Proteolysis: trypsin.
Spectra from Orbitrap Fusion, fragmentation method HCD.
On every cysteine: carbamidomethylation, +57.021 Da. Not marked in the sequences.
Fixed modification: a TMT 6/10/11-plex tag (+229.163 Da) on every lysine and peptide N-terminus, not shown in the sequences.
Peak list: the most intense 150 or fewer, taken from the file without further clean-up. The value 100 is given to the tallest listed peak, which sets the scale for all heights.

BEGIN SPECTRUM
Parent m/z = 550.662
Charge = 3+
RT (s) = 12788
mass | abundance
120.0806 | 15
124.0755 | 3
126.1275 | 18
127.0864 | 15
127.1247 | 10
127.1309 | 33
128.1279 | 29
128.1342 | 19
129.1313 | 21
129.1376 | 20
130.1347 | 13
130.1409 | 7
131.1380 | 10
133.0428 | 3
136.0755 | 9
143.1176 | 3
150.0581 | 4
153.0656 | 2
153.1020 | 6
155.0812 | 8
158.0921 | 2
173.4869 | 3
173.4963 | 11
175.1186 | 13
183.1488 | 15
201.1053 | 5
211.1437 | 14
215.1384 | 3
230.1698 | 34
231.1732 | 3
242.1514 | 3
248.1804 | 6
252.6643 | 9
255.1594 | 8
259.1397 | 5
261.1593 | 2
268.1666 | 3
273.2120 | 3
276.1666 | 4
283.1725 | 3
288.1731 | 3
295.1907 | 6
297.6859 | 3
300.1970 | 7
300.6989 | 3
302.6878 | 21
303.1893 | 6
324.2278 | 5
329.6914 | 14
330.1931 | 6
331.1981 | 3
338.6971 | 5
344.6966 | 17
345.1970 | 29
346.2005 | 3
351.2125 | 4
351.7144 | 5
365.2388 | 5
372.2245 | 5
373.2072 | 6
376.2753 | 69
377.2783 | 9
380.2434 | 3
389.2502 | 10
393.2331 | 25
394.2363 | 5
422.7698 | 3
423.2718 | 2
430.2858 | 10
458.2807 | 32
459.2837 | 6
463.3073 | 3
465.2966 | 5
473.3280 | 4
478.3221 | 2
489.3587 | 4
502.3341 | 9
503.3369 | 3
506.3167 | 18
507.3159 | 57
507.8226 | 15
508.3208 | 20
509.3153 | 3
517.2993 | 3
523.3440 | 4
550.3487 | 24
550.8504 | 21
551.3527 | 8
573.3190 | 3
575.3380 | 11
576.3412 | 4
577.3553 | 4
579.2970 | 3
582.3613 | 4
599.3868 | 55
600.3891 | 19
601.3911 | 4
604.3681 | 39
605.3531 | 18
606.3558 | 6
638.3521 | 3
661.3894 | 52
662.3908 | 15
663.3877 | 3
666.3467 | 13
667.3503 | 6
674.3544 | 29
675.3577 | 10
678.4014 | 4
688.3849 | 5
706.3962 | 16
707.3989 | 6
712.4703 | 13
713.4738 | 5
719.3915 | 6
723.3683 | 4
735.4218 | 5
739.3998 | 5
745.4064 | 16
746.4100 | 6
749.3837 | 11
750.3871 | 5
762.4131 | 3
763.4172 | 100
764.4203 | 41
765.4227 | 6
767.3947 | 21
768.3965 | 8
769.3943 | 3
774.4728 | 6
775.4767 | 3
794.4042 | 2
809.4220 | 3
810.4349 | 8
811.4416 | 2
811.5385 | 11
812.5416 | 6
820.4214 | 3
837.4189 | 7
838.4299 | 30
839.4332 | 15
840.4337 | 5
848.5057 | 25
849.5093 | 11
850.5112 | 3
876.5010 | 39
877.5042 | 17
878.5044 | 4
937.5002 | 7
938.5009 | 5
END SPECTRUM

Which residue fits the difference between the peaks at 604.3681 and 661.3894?
That is a gap of 57.0213, so it matches glycine (G) (residue mass 57.0215).

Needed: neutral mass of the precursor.
1648.964 Da, from (m/z − 1.00728) × 3.

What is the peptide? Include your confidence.
DIFTGLIGPMK 99%

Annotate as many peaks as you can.
b5 (763.4172), y1 (376.2753), y2 (507.3159), y4 (661.3894), b5 M+1 (764.4203), y3 (604.3681), b6 (876.5010), tag ion (230.1698), reporter ion (127.1309), b2 (458.2807), b1 (345.1970), reporter ion (128.1279), a6 (848.5057), y3^2 (302.6878), reporter ion (129.1313), y2 M+1 (508.3208), reporter ion (129.1376), reporter ion (128.1342), b3 (605.3531), reporter ion (126.1275), b6 M+1 (877.5042), b4 (706.3962), b5-H2O (745.4064), int(GP-CO) (127.0864), imm(F) (120.0806), y4 M+1 (662.3908), reporter ion (130.1347), a6 M+1 (849.5093), reporter ion (127.1247), a2 (430.2858), reporter ion (131.1380), y1 M+1 (377.2783), int(GP) (155.0812), reporter ion (130.1409), y3^2 M+1 (303.1893), b2 M+1 (459.2837), b4 M+1 (707.3989), b5 M+2 (765.4227), b5-H2O M+1 (746.4100), y5 (774.4728), b3 M+1 (606.3558), b4-H2O (688.3849), a5 (735.4218), a4 (678.4014), a3 (577.3553), b6 M+2 (878.5044), b1 M+1 (346.2005), tag ion M+1 (231.1732), a6 M+2 (850.5112), y5 M+1 (775.4767), int(IGP) (268.1666), int(IF) (261.1593)

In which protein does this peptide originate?
Ceruloplasmin (I3VKE6), residues 548 to 558 (shared; other genes: 2).

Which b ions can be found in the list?
b1, b2, b3, b4, b5 and b6.